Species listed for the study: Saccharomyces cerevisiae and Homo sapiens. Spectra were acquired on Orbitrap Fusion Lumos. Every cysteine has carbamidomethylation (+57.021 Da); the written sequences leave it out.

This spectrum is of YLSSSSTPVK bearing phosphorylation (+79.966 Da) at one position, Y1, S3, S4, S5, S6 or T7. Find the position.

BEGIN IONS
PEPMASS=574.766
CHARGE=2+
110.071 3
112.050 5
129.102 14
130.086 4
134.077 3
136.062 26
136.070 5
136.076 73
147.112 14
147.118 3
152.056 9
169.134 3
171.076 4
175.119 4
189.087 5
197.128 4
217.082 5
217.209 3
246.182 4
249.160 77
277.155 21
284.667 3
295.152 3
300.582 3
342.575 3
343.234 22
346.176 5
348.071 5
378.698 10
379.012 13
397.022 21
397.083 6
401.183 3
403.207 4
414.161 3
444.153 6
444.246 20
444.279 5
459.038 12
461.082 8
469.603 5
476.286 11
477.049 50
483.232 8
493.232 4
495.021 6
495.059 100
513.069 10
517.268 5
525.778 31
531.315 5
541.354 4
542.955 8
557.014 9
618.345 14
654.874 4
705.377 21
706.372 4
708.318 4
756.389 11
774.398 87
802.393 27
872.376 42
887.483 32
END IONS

The signal assigned to b3 at 444.153 and y7 at 705.377 is compatible with S3 and not with S4. With the modification on S3 there is a fit to b2 at 277.155, y9 2+ at 493.232 and y8 at 872.376; with it on Y1 there is not. Take b3 at 444.153, y6 at 618.345 and y7 at 705.377: this evidence fits S3 and not S5. The modified residue is S3: YLS(ph)SSSTPVK.

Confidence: 0.99
Explained peaks:
- 129.102: y1-H2O
- 130.086: y1-NH3
- 136.076: immonium Y
- 147.112: y1
- 169.134: internal PV-CO
- 171.076: internal ST-H2O
- 189.087: internal ST
- 197.128: internal PV
- 246.182: y2
- 249.160: a2
- 277.155: b2
- 343.234: y3
- 346.176: b3-H3PO4
- 444.153: b3
- 444.246: y9-H3PO4 2+
- 444.279: y4
- 493.232: y9 2+
- 525.778: prec-H3PO4 2+
- 531.315: y5
- 618.345: y6
- 705.377: y7
- 706.372: y7 13C
- 708.318: b7-H3PO4
- 774.398: y8-H3PO4
- 872.376: y8
- 887.483: y9-H3PO4